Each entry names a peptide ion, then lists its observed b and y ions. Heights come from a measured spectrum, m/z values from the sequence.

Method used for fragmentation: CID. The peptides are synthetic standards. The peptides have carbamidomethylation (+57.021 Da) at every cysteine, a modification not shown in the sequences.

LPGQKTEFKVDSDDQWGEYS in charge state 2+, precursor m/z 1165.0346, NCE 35
396.224 3 b4
398.156 1 y3
455.177 1 y4
524.319 4 b5
622.338 1 b11^2
625.367 3 b6
641.257 10 y5
714.799 1 y12^2
723.367 1 b13^2
754.409 11 b7
769.315 14 y6
780.881 3 b14^2
788.334 4 y13^2
844.910 3 b15^2
852.855 1 y14^2
884.342 7 y7
901.478 16 b8
903.379 2 y15^2
937.950 34 b16^2
966.460 7 b17^2
1029.573 14 b9
1030.982 39 b18^2
1031.455 64 y17^2
1059.966 61 y18^2
1086.401 12 y9
1108.493 17 y19^2
1112.513 100 b19^2
1128.641 21 b10

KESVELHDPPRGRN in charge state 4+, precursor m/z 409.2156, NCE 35
133.061 1 y1
173.092 1 b3^2
173.595 1 y3^2
200.451 1 y5^3
232.802 1 y6^3
251.646 1 y4^2
258.145 1 b2
287.148 1 b5^2
289.162 1 y2
300.172 1 y5^2
313.491 1 b8^3
316.830 3 y8^3
343.690 1 b6^2
345.177 1 b3
345.842 1 b9^3
346.183 1 y3
348.699 100 y6^2
354.525 15 y9^3
397.539 2 y10^3
412.219 1 b7^2
430.562 1 y11^3
444.245 1 b4
459.573 4 y12^3
469.733 30 b8^2
474.742 4 y8^2
501.267 1 b13^3
502.587 7 y13^3
531.284 2 y9^2
573.288 3 b5
595.805 1 y10^2
686.372 1 b6
696.390 1 y6
753.376 1 y13^2
811.417 1 y7
823.431 1 b7
938.458 1 b8

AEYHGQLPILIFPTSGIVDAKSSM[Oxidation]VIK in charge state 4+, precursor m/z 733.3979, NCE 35
251.108 1 b4^2
260.197 1 y2
270.158 1 y7^3
297.170 1 y5^2
332.179 1 y9^3
359.265 1 y3
365.202 1 y10^3
400.190 1 b7^2
402.897 1 y11^3
421.904 1 y12^3
440.252 3 y8^2
448.717 4 b8^2
450.915 1 y13^3
501.209 1 b4
505.259 7 b9^2
506.301 2 y4
516.948 8 y15^3
558.231 1 b5
561.801 27 b10^2
565.971 15 y16^3
593.333 1 y5
603.842 8 y11^2
618.343 40 b11^2
632.352 4 y12^2
641.360 9 y18^3
675.869 2 y13^2
680.365 1 y6
686.289 2 b6
691.877 48 b12^2
711.406 16 y20^3
726.392 1 y14^2
740.403 1 b13^2
749.101 2 y21^3
774.919 100 y15^2
791.787 1 y22^3
799.373 8 b7
808.460 1 y7
809.097 1 b23^3
834.443 3 b15^2
848.453 69 y16^2
856.480 1 y24^3
858.109 1 b24^3
862.954 1 b16^2
879.497 1 y8
891.132 1 b25^3
896.426 3 b8
904.995 37 y17^2
910.835 1 y25^3
919.496 1 b17^2
953.849 1 y26^3
961.537 20 y18^2
994.524 2 y9
1009.510 7 b9
1018.079 3 y19^2
1026.544 1 b19^2
1066.605 3 y20^2
1093.592 1 y10
1122.594 4 b10
1169.626 1 b22^2
1206.676 1 y11
1235.678 3 b11
1382.747 1 b12
1392.736 1 b26^2
1430.270 1 y26^2

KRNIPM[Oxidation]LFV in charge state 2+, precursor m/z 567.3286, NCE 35
265.155 7 y2
285.203 1 b2
305.195 1 b5^2
378.713 6 b6^2
399.246 1 b3
435.255 27 b7^2
503.281 1 y8^2
508.789 100 b8^2
512.330 25 b4
525.274 1 y4
609.383 2 b5
622.327 18 y5
735.411 1 y6
756.419 8 b6
849.454 1 y7
869.503 9 b7
1005.555 2 y8
1016.571 1 b8

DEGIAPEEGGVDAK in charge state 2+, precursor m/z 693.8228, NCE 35
218.150 1 y2
245.077 9 b2
302.098 22 b3
333.177 2 y3
415.182 21 b4
432.245 1 y4
451.217 4 y9^2
486.219 32 b5
489.267 1 y5
543.277 1 y11^2
546.288 4 y6
571.788 8 y12^2
583.272 1 b6
636.309 3 y13^2
675.331 3 y7
712.315 1 b7
804.373 1 y8
841.357 2 b8
898.379 1 b9
901.426 100 y9
955.400 1 b10
972.463 95 y10
1054.469 3 b11
1085.547 2 y11
1142.569 4 y12
1169.496 3 b12
1240.533 1 b13

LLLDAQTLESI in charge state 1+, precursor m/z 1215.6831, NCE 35
340.259 1 b3
348.177 1 y3
455.286 6 b4
461.261 1 y4
526.324 7 b5
562.308 3 y5
654.382 20 b6
690.367 10 y6
755.430 46 b7
761.404 6 y7
868.514 66 b8
876.431 3 y8
989.515 9 y9
997.556 100 b9
1084.589 90 b10
1102.599 2 y10

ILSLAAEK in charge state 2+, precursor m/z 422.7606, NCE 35
147.113 3 y1
227.175 34 b2
266.160 1 y5^2
276.155 3 y2
309.676 1 y6^2
314.207 2 b3
347.193 2 y3
366.219 1 y7^2
418.230 1 y4
427.292 1 b4
498.329 1 b5
531.314 3 y5
569.366 1 b6
618.346 100 y6
698.408 1 b7
731.430 6 y7